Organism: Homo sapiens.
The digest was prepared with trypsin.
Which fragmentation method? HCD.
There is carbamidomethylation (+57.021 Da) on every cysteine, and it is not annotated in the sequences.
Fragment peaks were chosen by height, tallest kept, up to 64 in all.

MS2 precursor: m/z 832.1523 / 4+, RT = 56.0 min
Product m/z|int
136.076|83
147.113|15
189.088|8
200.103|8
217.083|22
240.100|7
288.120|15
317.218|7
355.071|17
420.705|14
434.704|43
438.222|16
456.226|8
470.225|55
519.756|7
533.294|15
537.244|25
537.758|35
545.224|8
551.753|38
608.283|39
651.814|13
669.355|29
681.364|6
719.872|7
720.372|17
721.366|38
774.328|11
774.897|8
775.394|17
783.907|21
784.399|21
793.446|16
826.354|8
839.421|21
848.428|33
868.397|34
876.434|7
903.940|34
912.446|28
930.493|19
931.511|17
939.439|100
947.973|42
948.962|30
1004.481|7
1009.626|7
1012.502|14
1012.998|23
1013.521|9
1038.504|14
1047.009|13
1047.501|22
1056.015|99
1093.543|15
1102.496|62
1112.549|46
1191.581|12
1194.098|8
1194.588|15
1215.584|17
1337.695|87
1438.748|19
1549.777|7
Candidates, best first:
1. DNHGIALM[Oxidation]AYISEAQEQTPFYHLFSEAVK - confident, 99%
Mods: oxidation on M8
Error: +1.2 ppm
Intensity explained: 81%
Organism: Homo sapiens
Neutral mass: 3324.580 Da
Residues whose order the peaks leave open: D1-I5, P19-Y21, L23-F24, S25-E26, A27-V28
Interpreted peaks: b9 at 939.439; y18²⁺ at 1056.015; y11 at 1337.695; immonium Y at 136.076; b10 at 1102.496; b9²⁺ at 470.225; y19²⁺ at 1112.549; b8²⁺ at 434.704; y16²⁺ at 947.973; b6 at 608.283; b7 at 721.366; b10²⁺ at 551.753; b8 at 868.397; y15-NH3²⁺ at 903.940; y14²⁺ at 848.428; y11²⁺ at 669.355; y15²⁺ at 912.446; b5 at 537.244; y17²⁺+i at 1012.998; y18-NH3²⁺ at 1047.501; internal SE at 217.083; y14-H2O²⁺ at 839.421; y13²⁺ at 783.907; y8 at 930.493; y12 at 1438.748; b11 at 1215.584; y13-NH3²⁺ at 775.394; y7 at 793.446; y1 at 147.113; y5 at 533.294; internal SEA at 288.120; y17²⁺ at 1012.502; b10-CH4SO at 1038.504; b12²⁺ at 651.814; y18-H2O²⁺ at 1047.009; internal AQ at 200.103; internal SE-CO at 189.088; y13-H2O²⁺ at 774.897; y20²⁺ at 1194.098; y3 at 317.218; y13-NH3 at 1549.777; y12²⁺ at 719.872